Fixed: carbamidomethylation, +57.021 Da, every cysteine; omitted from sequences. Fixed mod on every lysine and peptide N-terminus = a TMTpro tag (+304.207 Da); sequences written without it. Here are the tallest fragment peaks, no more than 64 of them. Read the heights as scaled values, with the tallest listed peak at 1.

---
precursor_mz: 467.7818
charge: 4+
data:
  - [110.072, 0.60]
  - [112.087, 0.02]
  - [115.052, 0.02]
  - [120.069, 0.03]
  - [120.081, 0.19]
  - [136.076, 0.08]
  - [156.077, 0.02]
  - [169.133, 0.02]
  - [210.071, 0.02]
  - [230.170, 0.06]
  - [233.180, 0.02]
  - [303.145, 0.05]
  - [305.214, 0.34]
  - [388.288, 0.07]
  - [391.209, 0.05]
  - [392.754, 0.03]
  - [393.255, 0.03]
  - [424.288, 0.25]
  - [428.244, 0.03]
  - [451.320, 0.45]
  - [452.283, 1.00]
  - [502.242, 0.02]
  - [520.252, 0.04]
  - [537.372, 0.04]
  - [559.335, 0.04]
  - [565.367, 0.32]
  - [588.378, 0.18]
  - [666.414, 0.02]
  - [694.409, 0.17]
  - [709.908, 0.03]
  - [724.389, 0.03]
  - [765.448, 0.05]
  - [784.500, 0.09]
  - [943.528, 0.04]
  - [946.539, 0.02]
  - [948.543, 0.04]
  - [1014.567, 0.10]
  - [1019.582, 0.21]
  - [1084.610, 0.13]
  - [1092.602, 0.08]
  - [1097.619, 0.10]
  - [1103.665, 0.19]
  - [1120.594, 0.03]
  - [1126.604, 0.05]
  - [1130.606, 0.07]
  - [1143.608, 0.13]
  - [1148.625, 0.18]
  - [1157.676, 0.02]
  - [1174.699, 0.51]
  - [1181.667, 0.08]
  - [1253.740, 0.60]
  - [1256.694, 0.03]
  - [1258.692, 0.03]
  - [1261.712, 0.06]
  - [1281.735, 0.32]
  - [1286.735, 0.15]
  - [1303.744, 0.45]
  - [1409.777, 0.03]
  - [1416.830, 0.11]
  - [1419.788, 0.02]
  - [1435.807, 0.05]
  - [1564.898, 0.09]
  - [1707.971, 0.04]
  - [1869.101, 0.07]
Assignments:
110.072,immonium H
112.087,immonium R-NH3
120.081,immonium F
136.076,immonium Y
305.214,intact tag
391.209,int AYR
392.754,y4++
424.288,a1
451.320,y1
452.283,b1
520.252,int EAYR
537.372,a2
565.367,b2
588.378,y2
666.414,a3
694.409,b3
765.448,b4
784.500,y4
1084.610,b6
1103.665,y6
1157.676,y7-NH3
1174.699,y7
1181.667,b7
1303.744,y8
1416.830,y9
Interpretation: FLEAYRPVHK
Certainty: confident, 99%
Precursor mass error: +0.8 ppm | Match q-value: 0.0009 | Protein match: Transitional endoplasmic reticulum ATPase (LOC103049372, A0A9F5J2X7) | Protein positions: 147-156 | Protein's organism: Python bivittatus | Observed mass: 1867.098 Da | Cleavage: one end was not made by the enzyme | Residues the ladder does not order: Y5-R6

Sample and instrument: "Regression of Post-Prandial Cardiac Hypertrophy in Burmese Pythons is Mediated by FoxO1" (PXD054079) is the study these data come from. The biological material was derived from Python bivittatus. Conditions of this sample: material: heart ventricle tissue; mixed: pooled feeding timepoints (TMT multiplex). Digested with trypsin. Data were collected on Q Exactive HF-X. Multiply charged fragments may be listed at their singly charged m/z, since the data were charge-deconvoluted.